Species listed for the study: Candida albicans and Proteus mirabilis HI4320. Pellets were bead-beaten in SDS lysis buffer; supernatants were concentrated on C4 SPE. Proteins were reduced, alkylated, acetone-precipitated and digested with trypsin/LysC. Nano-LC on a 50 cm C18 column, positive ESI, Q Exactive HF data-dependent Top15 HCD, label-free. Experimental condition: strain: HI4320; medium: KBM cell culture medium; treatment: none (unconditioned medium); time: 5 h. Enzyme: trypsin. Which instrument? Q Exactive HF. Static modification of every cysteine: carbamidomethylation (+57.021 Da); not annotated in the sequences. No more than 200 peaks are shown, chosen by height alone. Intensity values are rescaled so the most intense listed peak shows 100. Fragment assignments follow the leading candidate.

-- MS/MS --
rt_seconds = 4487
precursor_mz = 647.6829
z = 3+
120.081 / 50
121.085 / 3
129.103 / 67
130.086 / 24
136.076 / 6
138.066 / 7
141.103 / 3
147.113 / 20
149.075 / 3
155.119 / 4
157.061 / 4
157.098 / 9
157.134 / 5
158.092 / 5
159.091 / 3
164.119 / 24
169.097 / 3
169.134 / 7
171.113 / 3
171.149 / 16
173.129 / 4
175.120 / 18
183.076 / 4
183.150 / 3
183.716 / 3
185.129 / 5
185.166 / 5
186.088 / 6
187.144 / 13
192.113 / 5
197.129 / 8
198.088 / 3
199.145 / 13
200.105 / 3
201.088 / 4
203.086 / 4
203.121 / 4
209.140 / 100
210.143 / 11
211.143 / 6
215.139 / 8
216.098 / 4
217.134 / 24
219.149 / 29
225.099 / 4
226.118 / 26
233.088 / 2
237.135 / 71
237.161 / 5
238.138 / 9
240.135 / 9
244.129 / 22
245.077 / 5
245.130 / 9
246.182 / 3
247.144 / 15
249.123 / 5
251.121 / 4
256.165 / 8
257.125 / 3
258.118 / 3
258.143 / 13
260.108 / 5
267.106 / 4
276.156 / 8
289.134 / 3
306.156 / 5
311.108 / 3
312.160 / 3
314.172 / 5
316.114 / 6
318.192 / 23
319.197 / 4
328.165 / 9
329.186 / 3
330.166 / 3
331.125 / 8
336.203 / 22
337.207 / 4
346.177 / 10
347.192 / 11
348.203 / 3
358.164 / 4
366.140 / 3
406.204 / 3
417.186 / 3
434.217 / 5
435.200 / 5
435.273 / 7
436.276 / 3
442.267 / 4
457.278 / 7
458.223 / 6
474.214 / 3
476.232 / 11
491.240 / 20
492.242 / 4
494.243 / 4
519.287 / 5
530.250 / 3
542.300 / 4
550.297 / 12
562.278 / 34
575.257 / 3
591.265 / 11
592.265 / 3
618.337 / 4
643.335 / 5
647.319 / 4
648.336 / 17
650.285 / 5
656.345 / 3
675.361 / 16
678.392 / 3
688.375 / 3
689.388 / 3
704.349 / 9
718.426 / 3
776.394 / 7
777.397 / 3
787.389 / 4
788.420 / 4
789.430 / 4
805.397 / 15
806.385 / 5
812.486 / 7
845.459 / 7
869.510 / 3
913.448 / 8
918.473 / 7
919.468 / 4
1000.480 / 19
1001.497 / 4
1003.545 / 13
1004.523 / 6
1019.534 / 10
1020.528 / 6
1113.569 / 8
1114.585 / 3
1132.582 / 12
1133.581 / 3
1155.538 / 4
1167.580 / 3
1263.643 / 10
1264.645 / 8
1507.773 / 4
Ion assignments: 147.113 (y1), 276.156 (y2), 347.192 (y3), 476.232 (y4), 591.265 (y5), 704.349 (y6), 805.397 (y7), 918.473 (y8), 1019.534 (y9), 1263.643 (y11), 237.135 (b2), 336.203 (b3), 435.273 (b4), 550.297 (b5), 678.392 (b6), 129.103 (y1-H2O), 130.086 (y1-NH3), 258.143 (y2-H2O), 329.186 (y3-H2O), 330.166 (y3-NH3), 458.223 (y4-H2O), 787.389 (y7-H2O), 1001.497 (y9-H2O), 318.192 (b3-H2O), 209.140 (a2), 314.172 (internal-VVD), 316.114 (internal-DEA), 328.165 (internal-PFT-H2O), 346.177 (internal-PFT), 358.164 (internal-LDE), 442.267 (internal-VVDK), 120.081 (imm. F), 121.085 (imm. F+i), 210.143 (a2+i), 238.138 (b2+i), 319.197 (b3-H2O+i), 337.207 (b3+i), 436.276 (b4+i), 592.265 (y5+i), 1264.645 (y11+i)
Leading candidate: HVVVDKPFTLTLDEAEK
How sure: firm, 99%
Next best: nothing close
Modifications: none | Calculated mass: 1940.0255 Da | Precursor error: +0.7 ppm | Intensity explained: 45% | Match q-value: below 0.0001 | Protein match: Oxidoreductase (PMI1302, B4EVZ3) | Measured neutral mass: 1940.027 Da
Looks chimeric with: VFMQPAHEGTGIIAGGAMR [z=3] - 175.120 (y1), 247.144 (b2), 434.217 (y4), 491.240 (y5), 562.278 (y6), 675.361 (y7), 1132.582 (y12)